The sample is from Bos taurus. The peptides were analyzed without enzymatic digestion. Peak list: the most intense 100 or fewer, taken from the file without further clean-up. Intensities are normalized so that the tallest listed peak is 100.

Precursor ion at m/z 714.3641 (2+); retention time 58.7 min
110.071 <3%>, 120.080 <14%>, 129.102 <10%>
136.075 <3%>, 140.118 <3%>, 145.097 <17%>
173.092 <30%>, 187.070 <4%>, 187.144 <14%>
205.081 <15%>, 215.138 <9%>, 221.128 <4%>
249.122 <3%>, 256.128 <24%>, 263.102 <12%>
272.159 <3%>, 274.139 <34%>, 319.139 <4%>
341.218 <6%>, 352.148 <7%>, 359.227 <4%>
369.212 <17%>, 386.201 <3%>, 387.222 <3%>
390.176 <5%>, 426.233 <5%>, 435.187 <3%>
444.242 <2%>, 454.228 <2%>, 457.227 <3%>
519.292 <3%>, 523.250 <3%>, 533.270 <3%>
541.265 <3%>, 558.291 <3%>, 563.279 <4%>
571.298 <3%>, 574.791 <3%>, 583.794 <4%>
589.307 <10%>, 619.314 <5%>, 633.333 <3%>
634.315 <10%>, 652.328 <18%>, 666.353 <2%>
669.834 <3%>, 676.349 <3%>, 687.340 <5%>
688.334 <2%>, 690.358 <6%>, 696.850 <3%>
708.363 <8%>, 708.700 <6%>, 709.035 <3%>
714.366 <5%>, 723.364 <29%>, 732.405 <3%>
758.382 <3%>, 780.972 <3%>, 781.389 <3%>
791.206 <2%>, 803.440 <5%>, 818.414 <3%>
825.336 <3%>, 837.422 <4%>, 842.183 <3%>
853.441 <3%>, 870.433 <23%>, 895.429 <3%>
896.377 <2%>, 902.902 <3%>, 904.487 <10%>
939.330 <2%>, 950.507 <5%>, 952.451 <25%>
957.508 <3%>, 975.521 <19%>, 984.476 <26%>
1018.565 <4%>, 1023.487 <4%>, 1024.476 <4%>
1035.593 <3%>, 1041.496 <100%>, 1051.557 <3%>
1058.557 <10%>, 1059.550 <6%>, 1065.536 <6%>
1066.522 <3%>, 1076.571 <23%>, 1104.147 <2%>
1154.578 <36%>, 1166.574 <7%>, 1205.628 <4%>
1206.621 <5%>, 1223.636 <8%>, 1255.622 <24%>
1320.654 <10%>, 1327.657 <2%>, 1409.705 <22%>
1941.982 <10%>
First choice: TATLGNFAKATFDA (very high)
Precursor error: +3.1 ppm
Matched intensity: 72%
Cleavages seen: 12 of 13
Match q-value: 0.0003
Protein: Small ribosomal subunit protein uS5 (RPS2, O18789)
Residues: 230-243
Species: Bos taurus
Measured neutral mass: 1426.714 Da
Order taken from the database: T1-A2
Peaks accounted for:
ion	m/z
y2+	205.08
y3+	352.15
y6+	652.33
y7+	723.36
y8+	870.43
y9+	984.48
y10+	1041.50
y11+	1154.58
y12+	1255.62
b2+	173.09
b3+	274.14
b4+	387.22
b5+	444.24
b6+	558.29
b9+	904.49
b10+	975.52
b11+	1076.57
b12+	1223.64
b13++	669.83
y2-H2O+	187.07
y4-H2O+	435.19
y6-H2O+	634.32
y10-H2O+	1023.49
y10-NH3+	1024.48
y12-H2O++	619.31
b3-H2O+	256.13
b4-H2O+	369.21
b5-H2O+	426.23
b6-NH3+	541.27
b7-H2O+	687.34
b7-NH3+	688.33
b8-H2O+	758.38
b10-H2O+	957.51
b11-H2O+	1058.56
b12-H2O+	1205.63
b12-NH3+	1206.62
b13-H2O+	1320.65
a2+	145.10
a4+	359.23
internal-TL-CO	187.14
internal-TL	215.14
internal-TF-CO	221.13
internal-TF	249.12
internal-FD	263.10
internal-TLG	272.16
internal-GNF	319.14
internal-TLGN	386.20
internal-GNFA	390.18
Imm-F	120.08